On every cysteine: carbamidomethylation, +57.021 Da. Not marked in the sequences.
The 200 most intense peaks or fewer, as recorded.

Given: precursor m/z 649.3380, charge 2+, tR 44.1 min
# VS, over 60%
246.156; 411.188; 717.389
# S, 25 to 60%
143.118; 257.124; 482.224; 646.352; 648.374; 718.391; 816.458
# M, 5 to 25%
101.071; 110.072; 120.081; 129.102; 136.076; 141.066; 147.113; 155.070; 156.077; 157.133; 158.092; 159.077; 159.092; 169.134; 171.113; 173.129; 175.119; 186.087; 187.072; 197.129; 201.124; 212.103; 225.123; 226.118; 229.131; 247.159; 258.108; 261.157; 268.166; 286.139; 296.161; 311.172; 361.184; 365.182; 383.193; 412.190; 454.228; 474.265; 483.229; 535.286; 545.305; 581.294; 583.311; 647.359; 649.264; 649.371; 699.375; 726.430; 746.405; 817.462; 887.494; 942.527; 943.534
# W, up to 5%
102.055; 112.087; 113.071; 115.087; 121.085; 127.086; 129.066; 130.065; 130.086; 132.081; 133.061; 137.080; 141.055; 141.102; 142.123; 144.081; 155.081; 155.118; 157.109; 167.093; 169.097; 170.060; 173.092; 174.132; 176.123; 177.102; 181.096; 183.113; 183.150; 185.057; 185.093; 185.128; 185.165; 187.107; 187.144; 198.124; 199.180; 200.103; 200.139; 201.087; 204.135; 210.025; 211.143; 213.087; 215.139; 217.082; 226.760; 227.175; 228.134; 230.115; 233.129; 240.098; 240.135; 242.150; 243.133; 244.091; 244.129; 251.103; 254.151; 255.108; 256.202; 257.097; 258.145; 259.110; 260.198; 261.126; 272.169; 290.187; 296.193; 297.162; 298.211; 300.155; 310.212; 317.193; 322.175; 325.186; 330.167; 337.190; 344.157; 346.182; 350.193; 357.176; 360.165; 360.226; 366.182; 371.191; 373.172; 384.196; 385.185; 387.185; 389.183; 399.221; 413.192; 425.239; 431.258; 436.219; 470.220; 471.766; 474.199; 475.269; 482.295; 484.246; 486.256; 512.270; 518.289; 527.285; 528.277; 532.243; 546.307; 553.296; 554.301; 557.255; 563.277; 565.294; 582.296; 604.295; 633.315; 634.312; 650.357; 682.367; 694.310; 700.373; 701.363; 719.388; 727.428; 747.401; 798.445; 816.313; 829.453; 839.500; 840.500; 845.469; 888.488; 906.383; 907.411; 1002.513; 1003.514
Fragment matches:
101.071 → Imm-Q
112.087 → Imm-R-17
143.118 → internal AV-28
155.081 → internal AT-18
157.109 → y1-18
157.133 → internal IA-28
158.092 → y1-17
159.077 → internal AD-28
171.113 → internal AV
173.092 → internal AT
175.119 → y1
176.123 → y1 M+1
185.128 → internal IA
187.072 → internal AD
197.129 → a2
225.123 → b2
226.118 → internal ATA-18
229.131 → y2-17
242.150 → internal AVA
244.129 → internal ATA
246.156 → y2
247.159 → y2 M+1
258.108 → internal ADA
259.110 → internal ADA M+1
268.166 → a3
286.139 → internal DAV
296.161 → b3
297.162 → b3 M+1
300.155 → internal IAD
344.157 → y3-17
350.193 → y7-18^2+
357.176 → internal ADAV
361.184 → y3
371.191 → internal IADA
383.193 → a4
384.196 → a4 M+1
411.188 → b4
412.190 → b4 M+1
413.192 → b4 M+2
454.228 → a5
474.265 → y4
475.269 → y4 M+1
482.224 → b5
483.229 → b5 M+1
528.277 → y5-17
545.305 → y5
546.307 → y5 M+1
553.296 → a6
554.301 → a6 M+1
563.277 → b6-18
581.294 → b6
582.296 → b6 M+1
646.352 → y6
647.359 → y6 M+1
699.375 → y7-18
700.373 → y7-18 M+1
717.389 → y7
718.391 → y7 M+1
719.388 → y7 M+2
798.445 → y8-18
816.458 → y8
817.462 → y8 M+1
887.494 → y9
1002.513 → y10
1003.514 → y10 M+1
Putative peptide: (-17.03)-QIADAVATAIDAR (confidence 99%)
Modifications: cyclisation to pyroglutamate on the N-terminus | Precursor mass error: -4.6 ppm | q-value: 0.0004 | Protein: GTP cyclohydrolase 1 (folE, A0A177P1Y2) | Neutral mass: 1296.661 Da | Residues whose order the peaks leave open: Q1-I2

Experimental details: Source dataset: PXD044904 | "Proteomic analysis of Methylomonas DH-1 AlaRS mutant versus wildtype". Organism(s): Methylomonas sp. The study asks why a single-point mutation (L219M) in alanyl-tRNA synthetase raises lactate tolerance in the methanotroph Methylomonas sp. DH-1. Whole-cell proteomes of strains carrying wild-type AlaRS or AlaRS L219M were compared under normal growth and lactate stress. Conditions of this sample: strain: DH-1; material: cells; medium: nitrate mineral salts medium with 20% methane. Protein cleavage by trypsin. Precursors were fragmented using HCD; instrument: Q Exactive Plus.